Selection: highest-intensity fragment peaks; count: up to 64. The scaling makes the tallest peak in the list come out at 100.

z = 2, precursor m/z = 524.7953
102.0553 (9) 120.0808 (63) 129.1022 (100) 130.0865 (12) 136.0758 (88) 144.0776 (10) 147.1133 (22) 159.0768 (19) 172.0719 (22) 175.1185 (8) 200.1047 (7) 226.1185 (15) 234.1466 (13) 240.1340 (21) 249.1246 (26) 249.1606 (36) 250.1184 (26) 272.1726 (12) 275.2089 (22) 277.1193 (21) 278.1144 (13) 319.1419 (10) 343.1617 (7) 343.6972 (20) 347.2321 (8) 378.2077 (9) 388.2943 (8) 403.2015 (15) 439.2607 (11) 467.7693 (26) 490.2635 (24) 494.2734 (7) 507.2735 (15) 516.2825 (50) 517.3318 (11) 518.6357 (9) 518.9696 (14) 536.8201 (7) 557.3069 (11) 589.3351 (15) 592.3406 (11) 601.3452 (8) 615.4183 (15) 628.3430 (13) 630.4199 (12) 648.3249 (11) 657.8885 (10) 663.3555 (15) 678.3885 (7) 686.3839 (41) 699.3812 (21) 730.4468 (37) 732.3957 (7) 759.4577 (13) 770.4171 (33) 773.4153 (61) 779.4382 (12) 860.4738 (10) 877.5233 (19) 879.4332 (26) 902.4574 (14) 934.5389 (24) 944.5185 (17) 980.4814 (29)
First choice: NGFDNLIKK
Posterior probability: 99%
Chemical formula: C47H77N13O14
Organism: Cellulophaga lytica
Labelled peaks:
147.1133	y1
275.2089	y2
388.2943	y3
615.4183	y5
730.4468	y6
877.5233	y7
439.2607	y7 2+
934.5389	y8
467.7693	y8 2+
172.0719	b2
319.1419	b3
129.1022	y1-H2O
130.0865	y1-NH3
860.4738	y7-NH3
144.0776	a2
516.2825	p-NH3 2+
343.1617	DNL internal
120.0808	immonium F
Probably co-isolated: EKIEANKELGLLSK (3+, m/z 524.64): y2 234.1466, y3 347.2321, y5 517.3318, y6 630.4199, y7 759.4577

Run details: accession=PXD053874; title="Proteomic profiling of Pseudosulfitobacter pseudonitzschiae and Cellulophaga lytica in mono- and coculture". The study's record names Cellulophaga lytica and Pseudosulfitobacter pseudonitzschiae. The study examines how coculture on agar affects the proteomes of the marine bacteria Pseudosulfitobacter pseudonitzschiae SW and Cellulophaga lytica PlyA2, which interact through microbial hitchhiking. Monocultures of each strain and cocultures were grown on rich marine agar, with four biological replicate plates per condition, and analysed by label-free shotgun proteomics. Sample conditions: material: cells from agar colonies; medium: RMAR agar (1.2% agar). The protein sample was treated with trypsin for digestion. These are HCD spectra acquired on Orbitrap Exploris 480.